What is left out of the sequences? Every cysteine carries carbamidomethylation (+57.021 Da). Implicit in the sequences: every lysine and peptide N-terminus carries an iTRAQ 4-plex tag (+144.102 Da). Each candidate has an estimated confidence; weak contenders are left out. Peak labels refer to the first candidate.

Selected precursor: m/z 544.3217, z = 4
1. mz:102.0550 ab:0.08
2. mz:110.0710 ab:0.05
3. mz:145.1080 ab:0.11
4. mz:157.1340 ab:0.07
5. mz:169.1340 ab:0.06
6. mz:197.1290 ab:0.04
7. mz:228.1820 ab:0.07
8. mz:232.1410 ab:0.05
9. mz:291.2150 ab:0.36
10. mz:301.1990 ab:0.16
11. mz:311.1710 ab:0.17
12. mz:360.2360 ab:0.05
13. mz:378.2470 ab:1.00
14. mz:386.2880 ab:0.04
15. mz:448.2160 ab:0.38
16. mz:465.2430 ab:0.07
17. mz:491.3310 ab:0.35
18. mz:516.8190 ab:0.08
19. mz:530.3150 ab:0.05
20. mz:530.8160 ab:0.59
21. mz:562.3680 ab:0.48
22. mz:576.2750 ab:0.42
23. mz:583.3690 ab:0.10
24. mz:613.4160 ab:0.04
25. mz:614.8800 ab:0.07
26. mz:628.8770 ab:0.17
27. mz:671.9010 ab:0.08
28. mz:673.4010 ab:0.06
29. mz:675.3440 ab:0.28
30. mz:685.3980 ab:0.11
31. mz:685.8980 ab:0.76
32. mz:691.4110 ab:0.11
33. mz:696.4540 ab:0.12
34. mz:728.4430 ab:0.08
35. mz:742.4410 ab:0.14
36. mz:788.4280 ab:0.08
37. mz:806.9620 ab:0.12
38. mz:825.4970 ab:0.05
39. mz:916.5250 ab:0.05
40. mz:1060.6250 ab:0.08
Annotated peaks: y1 +K (291.2150) | y2 +S (378.2470) | y3 +L (491.3310) | y4 +A (562.3680) | y5 +E (691.4110) | b1 +S (232.1410) | b3 +TD (448.2160) | b4 +Q (576.2750) | b5 +V (675.3440) | b6 +I (788.4280) | b7 +K (1060.6250) | b7++ (530.8160) | b9++ +PV (628.8770) | b10++ +N (685.8980) | b11++ +L (742.4410) | b12++ +E (806.9620) | y2-H2O (360.2360) | y5-H2O (673.4010) | internal PV-CO (169.1340) | internal PV (197.1290) | internal PVN (311.1710) | internal IK (386.2880) | internal KPVN (583.3690) | internal QVIK (613.4160) | immonium E (102.0550) | tag ion (145.1080)
Sequence: STDQVIKPVNLEALSK, 0.99
Formula: C88[13C]9H168N23[15N]3O29 | Monoisotopic mass: 2173.2684 Da | Error: -4.9 ppm | Intensity explained: 85% | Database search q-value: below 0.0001 | Source protein: Protein-tyrosine sulfotransferase 2 (Tpst2, O88856) | Position in protein: 284-299 | Taxon: Mus musculus | Observed mass: 2173.258 Da | Order taken from the database: T2-D3, P8-V9

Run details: In terms of species, the sample is from Mus musculus. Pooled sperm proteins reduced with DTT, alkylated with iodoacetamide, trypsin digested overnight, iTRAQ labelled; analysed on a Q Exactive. Recorded for this sample: material: sperm; itraq mix: Cmtm4 knockout and wild type. The digest was prepared with trypsin. Recorded on Q Exactive.